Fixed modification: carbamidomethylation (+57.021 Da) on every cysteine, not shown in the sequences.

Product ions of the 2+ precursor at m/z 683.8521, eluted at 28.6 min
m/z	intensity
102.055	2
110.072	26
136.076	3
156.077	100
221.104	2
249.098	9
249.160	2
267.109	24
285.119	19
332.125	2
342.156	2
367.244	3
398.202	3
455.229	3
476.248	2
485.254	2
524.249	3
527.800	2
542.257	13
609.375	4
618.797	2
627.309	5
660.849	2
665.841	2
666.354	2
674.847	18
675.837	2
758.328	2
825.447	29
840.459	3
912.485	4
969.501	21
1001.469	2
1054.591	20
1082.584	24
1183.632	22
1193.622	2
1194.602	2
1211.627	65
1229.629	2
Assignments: y1 = 156.077 | y2 = 285.119 | y3 = 398.202 | y4 = 455.229 | y5 = 542.257 | y7 = 758.328 | y11^2+ = 627.309 | b3 = 367.244 | b5 = 609.375 | b7 = 825.447 | b8 = 912.485 | b9 = 969.501 | b9^2+ = 485.254 | b10 = 1082.584 | b11 = 1211.627 | y2-18 = 267.109 | y5-18 = 524.249 | y11-17^2+ = 618.797 | b9-18^2+ = 476.248 | b11-18 = 1193.622 | b11-17 = 1194.602 | a10 = 1054.591 | a11 = 1183.632 | parent-18^2+ = 674.847 | immonium E = 102.055 | immonium H = 110.072
Proposed sequence: LPRLETDSGLEH (prob. 0.99)
Modifications: none; Mass error: +0.6 ppm; Bonds covered: 8 of 11; Observed mass: 1365.690 Da; Stretches of unproven order: P2-R3, L4-E5, T6-D7

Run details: Fragmented by HCD. These are synthetic peptides, not a digest.